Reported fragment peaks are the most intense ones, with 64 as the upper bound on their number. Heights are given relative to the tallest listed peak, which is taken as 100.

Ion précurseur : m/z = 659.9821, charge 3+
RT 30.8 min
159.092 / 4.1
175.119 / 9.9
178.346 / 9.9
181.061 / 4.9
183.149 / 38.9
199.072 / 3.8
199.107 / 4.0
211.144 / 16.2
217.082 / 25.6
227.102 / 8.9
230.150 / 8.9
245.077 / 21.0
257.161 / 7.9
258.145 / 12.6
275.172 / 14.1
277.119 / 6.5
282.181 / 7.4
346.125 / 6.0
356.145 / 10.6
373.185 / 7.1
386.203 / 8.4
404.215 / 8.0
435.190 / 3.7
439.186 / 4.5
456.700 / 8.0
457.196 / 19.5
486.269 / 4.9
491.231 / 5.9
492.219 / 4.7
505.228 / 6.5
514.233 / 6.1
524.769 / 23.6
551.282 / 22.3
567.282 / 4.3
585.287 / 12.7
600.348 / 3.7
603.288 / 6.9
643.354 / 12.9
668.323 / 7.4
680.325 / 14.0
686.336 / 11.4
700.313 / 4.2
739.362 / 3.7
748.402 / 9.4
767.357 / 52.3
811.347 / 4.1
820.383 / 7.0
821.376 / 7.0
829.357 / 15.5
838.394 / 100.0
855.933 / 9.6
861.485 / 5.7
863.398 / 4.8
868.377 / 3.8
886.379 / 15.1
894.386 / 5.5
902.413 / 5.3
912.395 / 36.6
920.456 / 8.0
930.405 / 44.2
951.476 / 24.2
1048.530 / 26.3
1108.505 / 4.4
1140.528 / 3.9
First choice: DETKPEETPIASEFEQK
P(correct): 99%
Mods: none | Molecular formula: C85H132N20O34 | Calculated mass: 1976.9215 Da | Precursor mass error: +1.5 ppm | Share of listed intensity explained: 76% | Backbone bonds with an ion: 12 of 16 | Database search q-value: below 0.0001 | Source protein: Dehydrin ERD14 (ERD14, P42763) | Position in protein: 39-55 | Organism: Arabidopsis thaliana | Observed mass: 1976.924 Da | Residues whose order the peaks leave open: D1-E2, K4-E6, Q16-K17
Fragment ions:
838.394	y(7)
767.357	y(6)
930.405	b(8)
183.149	int. PI-CO
912.395	b(8)-H2O
1048.530	y(9)
217.082	a(2)
951.476	y(8)
524.769	y(9)²⁺
551.282	y(4)
245.077	b(2)
457.196	b(4)-NH3
211.144	int. PI
829.357	b(7)
275.172	y(2)
680.325	y(5)
258.145	y(2)-NH3
356.145	int. PEE
227.102	int. PE
230.150	int. TK
386.203	y(3)-H2O
456.700	b(8)-H2O²⁺
404.215	y(3)
257.161	y(2)-H2O
282.181	int. PIA
820.383	y(7)-H2O
277.119	int. EF
505.228	b(9)-H2O²⁺
514.233	b(9)²⁺
346.125	b(3)
902.413	a(8)
700.313	b(6)
811.347	b(7)-H2O
199.107	int. TP
435.190	int. ASEF

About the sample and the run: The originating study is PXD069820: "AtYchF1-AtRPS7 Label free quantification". The biological material was derived from Arabidopsis thaliana. Cleavage enzyme: trypsin. Setup: Orbitrap Fusion Lumos, HCD.